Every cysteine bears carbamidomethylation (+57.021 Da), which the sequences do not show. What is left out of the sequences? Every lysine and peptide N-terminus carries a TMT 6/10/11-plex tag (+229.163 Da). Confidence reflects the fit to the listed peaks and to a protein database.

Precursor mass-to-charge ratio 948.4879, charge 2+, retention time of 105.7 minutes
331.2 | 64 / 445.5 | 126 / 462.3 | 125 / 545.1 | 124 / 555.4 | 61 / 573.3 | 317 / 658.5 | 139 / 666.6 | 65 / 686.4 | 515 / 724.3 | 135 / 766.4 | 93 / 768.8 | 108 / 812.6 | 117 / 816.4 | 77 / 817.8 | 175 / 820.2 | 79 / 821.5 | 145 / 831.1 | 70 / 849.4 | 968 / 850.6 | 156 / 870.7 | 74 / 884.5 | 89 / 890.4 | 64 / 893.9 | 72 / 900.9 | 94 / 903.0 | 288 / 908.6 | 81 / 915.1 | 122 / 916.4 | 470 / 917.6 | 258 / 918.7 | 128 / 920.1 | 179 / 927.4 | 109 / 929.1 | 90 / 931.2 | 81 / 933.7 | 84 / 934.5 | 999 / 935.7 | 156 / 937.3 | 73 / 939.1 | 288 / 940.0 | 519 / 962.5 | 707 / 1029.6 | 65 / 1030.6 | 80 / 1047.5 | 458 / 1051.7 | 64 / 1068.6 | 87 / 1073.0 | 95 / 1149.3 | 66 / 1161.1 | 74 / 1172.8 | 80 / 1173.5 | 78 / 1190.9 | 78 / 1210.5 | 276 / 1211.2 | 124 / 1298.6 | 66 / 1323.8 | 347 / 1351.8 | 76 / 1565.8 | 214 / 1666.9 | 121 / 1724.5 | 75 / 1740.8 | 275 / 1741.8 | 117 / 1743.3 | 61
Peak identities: 331.2 = b1+; 555.4 = b4-H2O+; 573.3 = b4+; 658.5 = a5+; 686.4 = b5+; 724.3 = y6+; 820.2 = y7-NH3+; 821.5 = a6+; 849.4 = b6+; 934.5 = y8+; 935.7 = y8+ 13C; 962.5 = b7+; 1047.5 = y9+; 1172.8 = b9+; 1210.5 = y10+; 1323.8 = y11+; 1565.8 = y14+
Suggested sequence: TGGQLYLPLSCNGMR (0.99)
PTMs: only the fixed ones; Precursor error: +0.9 ppm; Intensity explained: 49%; Bond coverage: 6 of 14; Protein match: Narbonolide/10-deoxymethynolide synthase PikA1 (PAPYR_8948, A0ABQ8U9J5); Order taken from the database: G2-Q4, P8-L9, S10-R15

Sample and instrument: Taxon: Paratrimastix pyriformis. Conditions of this sample: material: cells; tmt channels: differential centrifugation subcellular fractions (LOPIT). Proteolysis: trypsin. Spectra were recorded on Orbitrap Fusion using CID fragmentation. Fragment masses are of low resolution, good to about 0.5 m/z.